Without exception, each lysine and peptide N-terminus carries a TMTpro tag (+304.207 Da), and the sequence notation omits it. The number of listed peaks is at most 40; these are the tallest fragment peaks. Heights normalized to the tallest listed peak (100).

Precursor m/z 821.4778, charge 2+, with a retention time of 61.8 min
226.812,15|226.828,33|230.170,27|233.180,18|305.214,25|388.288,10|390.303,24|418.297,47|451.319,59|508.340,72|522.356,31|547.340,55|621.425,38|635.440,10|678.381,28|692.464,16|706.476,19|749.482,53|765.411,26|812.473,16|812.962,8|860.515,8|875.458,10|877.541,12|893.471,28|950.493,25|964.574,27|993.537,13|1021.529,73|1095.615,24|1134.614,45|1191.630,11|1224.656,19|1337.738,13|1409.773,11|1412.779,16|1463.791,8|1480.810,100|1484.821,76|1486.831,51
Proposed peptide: LEMSQGAIGK 0.99
PTMs: only the fixed ones
Calculated mass: 1640.9417 Da
Precursor mass error: -0.4 ppm
Intensity explained: 63%
Bond coverage: 9 of 9
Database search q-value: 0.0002
Species: Bdellovibrio bacteriovorus
Order taken from the database: none
Fragment ions: 305.214 = cleaved tag, 390.303 = a1, 418.297 = b1, 451.319 = y1, 508.340 = y2, 547.340 = b2, 621.425 = y3, 678.381 = b3, 692.464 = y4, 749.482 = y5, 765.411 = b4, 812.473 = p-H2O^2, 812.962 = p-NH3^2, 860.515 = y6-NH3, 875.458 = b5-H2O, 877.541 = y6, 893.471 = b5, 950.493 = b6, 964.574 = y7, 993.537 = a7, 1021.529 = b7, 1095.615 = y8, 1134.614 = b8, 1191.630 = b9, 1224.656 = y9

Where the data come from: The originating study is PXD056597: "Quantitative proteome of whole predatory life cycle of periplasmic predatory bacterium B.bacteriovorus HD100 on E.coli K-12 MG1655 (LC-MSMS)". organism=Bdellovibrio bacteriovorus HD100. The sample: strain: HD100 and K-12 MG1655; material: cell pellet; genotype: wild type; medium: Ca/HEPES buffer. The protease here was trypsin. Instrument: Orbitrap Fusion Lumos.